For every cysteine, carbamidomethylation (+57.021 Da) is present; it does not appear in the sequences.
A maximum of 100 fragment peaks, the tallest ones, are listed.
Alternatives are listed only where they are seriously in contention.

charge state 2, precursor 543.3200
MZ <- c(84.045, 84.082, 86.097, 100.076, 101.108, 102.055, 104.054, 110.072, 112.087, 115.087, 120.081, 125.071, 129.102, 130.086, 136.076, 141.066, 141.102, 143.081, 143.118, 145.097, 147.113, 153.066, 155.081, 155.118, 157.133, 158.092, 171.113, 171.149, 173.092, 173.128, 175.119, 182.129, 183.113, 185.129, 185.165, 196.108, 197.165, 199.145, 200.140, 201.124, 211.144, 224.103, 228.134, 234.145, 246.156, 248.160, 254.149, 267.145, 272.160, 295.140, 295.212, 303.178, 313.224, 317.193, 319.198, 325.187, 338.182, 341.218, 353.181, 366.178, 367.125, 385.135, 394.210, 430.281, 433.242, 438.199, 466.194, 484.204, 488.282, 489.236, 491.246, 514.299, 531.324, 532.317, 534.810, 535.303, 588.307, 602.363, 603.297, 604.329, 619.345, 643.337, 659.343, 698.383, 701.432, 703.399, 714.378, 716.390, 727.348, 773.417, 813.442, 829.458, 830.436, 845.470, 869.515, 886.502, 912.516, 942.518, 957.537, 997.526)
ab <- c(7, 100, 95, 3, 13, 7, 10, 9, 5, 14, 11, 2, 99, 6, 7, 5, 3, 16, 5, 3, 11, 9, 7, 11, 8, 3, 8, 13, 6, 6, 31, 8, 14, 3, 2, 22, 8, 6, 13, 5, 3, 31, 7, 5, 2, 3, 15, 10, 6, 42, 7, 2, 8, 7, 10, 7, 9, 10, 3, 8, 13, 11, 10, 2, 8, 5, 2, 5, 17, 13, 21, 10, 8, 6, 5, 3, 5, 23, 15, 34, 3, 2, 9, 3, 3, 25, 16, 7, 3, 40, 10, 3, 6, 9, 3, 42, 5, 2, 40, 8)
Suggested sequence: KALGLDALER
Assignment confidence: 99%
Competing matches: none found
Chemical formula: C47H84N14O15
Error: +1.3 ppm
Bonds covered: 6 of 9
Protein match: Twin-arginine translocation protein, TatB subunit (Pden_0908, A1B0H5)
Position in protein: 76-85
Measured neutral mass: 1084.625 Da
Residues the ladder does not order: L5-D6, A7-E9
Explained peaks: 175.119 is y1, 488.282 is y4, 716.390 is y6, 773.417 is y7, 886.502 is y8, 957.537 is y9, 200.140 is b2, 313.224 is b3, 158.092 is y1-NH3, 698.383 is y6-H2O, 182.129 is b2-H2O, 183.113 is b2-NH3, 295.212 is b3-H2O, 101.108 is a1, 534.810 is precursor-NH3++, 84.045 is immonium E-H2O, 84.082 is immonium K-NH3, 86.097 is immonium L/I, 102.055 is immonium E, 112.087 is immonium R-NH3

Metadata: Sample from Paracoccus denitrificans PD1222. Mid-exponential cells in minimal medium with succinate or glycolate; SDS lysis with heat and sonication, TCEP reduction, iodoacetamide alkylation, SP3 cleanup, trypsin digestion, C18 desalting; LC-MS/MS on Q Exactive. Sample details: strain: PD1222; material: cells; time: mid-exponential phase; extract: SDS lysate, tryptic peptides (SP3). Protein digestion was performed with trypsin. The instrument in this experiment was Q Exactive.